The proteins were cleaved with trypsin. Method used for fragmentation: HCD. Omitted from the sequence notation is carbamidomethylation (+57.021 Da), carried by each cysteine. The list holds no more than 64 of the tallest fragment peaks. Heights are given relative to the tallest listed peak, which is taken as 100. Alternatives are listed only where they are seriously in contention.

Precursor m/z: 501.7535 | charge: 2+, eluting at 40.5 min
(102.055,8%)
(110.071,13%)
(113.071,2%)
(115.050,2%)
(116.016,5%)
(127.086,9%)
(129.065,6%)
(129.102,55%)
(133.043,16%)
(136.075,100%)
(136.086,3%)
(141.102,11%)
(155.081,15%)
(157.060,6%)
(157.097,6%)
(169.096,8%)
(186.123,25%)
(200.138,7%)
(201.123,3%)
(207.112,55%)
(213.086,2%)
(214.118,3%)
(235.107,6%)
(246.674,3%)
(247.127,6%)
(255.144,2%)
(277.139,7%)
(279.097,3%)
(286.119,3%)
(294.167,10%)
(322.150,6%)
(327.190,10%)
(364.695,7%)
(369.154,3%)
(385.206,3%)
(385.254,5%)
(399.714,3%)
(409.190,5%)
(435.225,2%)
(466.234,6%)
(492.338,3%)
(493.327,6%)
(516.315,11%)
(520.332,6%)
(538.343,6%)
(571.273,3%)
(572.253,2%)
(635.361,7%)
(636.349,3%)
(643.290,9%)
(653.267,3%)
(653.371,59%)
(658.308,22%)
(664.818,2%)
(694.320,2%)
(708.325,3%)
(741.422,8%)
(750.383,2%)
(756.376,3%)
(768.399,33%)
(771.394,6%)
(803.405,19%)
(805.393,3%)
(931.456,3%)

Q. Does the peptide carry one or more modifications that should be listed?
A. Nope.

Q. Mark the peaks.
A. immonium H (110.07) | immonium Y (136.08) | a2 (207.11) | b2 (235.11) | y2 (247.13) | internal YD (279.10) | internal HR (294.17) | b5 2+ (322.15) | y5 2+ (327.19) | internal DHR (409.19) | y7 2+ (466.23) | y4 (516.32) | internal HRIL (520.33) | internal YDHR (572.25) | y5-H2O (635.36) | y5-NH3 (636.35) | b5 (643.29) | y5 (653.37) | y6-H2O (750.38) | b6 (756.38) | y6 (768.40) | y7 (931.46)

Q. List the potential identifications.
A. AYDHRILD (prob. 99%)

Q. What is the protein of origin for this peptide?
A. Small ribosomal subunit protein uS10 (rpsJ, P21471), residues 12 to 19.

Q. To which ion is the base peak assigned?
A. That peak, m/z 136.075, is immonium Y: the immonium ion of tyrosine.

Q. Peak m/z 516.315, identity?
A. Peak at m/z 516.315, assigned y4: the last 4 residues (RILD), charge 1+.

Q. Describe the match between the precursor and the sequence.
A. The m/z should be 501.7538 in theory, so the error is -0.6 ppm.